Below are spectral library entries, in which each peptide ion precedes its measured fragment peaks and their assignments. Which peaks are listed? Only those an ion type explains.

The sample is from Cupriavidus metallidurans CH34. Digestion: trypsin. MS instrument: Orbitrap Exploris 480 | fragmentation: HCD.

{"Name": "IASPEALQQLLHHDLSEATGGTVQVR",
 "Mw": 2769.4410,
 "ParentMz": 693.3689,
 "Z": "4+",
 "masses": [199.1072,201.0869,201.1232,227.1016,272.1592,274.1873,296.1223,298.1391,314.1349,349.7001,385.1693,400.2250,402.2464,411.2222,498.2549,501.3129,602.3635,654.3540,659.3833,698.3853,716.4045,735.3806,799.4355,817.4496,870.4698,888.4904,1017.5295,1036.5387,1101.5710,1104.5731,1217.6552,1332.6619,1469.7410,1470.7417],
 "heights": [138,99,77,259,153,119,150,296,121,94,160,84,299,99,83,275,147,94,459,174,999,84,94,475,98,263,99,117,92,191,86,104,84,92],
 "label": ["int. PE-CO","int. EA","int. LS","int. PE","b3","y2","int. SPE-H2O","int. PEA","int. SPE","y7-H2O^2","int. ASPE","y8-H2O^2","y3","int. PEAL","b5","y4","y5","y18^3","y6","y7-H2O","y7","y14^2","y8-H2O","y8","y9-H2O","y9","y10","y19-NH3^2","y20^2","y11","y12","y13","y14","y14 iso1"]}
How sure: high

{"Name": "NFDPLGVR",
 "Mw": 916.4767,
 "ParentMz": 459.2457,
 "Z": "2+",
 "masses": [112.0867,120.0806,158.0920,175.1184,234.1232,245.0936,257.1620,262.1185,271.1767,274.1884,331.2085,377.1463,444.2927,524.3157,541.3453,656.3679],
 "heights": [61,659,130,667,354,104,53,82,116,57,83,53,56,71,999,155],
 "label": ["imm R-NH3","imm F","y1-NH3","y1","a2","b2-NH3","y2-NH3","b2","y5^2","y2","y3","b3","y4","y5-NH3","y5","y6"]}
How sure: high

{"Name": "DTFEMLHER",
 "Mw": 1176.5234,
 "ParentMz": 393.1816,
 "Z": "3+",
 "masses": [158.0936,175.1187,189.0865,217.0822,277.6558,336.1555,398.6916,424.1938,441.2195,554.3042,685.3410,814.3854],
 "heights": [148,999,583,138,200,103,370,101,629,479,535,276],
 "label": ["y1-NH3","y1","a2","b2","y4^2","a3","y6-H2O^2","y3-NH3","y3","y4","y5","y6"]}
How sure: high